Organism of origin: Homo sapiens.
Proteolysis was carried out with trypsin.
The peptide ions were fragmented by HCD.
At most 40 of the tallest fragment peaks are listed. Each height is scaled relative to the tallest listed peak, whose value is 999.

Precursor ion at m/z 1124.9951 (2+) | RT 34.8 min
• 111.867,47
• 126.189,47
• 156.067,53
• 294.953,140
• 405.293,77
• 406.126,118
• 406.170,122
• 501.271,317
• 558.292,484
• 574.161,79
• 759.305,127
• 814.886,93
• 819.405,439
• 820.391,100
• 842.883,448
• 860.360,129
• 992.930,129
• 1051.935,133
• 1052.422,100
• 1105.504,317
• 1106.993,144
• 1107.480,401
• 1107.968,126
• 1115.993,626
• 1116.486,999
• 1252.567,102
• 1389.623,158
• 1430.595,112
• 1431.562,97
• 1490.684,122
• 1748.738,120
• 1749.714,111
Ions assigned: 501.271 y4, 558.292 y5, 819.405 y7, 1105.504 y10, 1252.567 y11, 1389.623 y12, 1490.684 y13, 842.883 y15^2, 992.930 y18^2, 759.305 b7, 860.360 b8, 1430.595 b13, 1748.738 b16, 1051.935 b19^2, 1115.993 precursor-H2O^2, 1116.486 precursor-NH3^2
Matches:
#1 TYGQN[+0.9840]GHTHFGNDNFGPQEK (95%)
Elemental formula: C97H133N29O34; Protein match: Metal cation symporter ZIP8 (SLC39A8, Q9C0K1); Organism: Homo sapiens; Precursor neutral mass: 2247.976 Da; Residues the ladder does not order: T1-Y2, G3-N5, G6-H7, G11-D13, N14-F15, P17-E19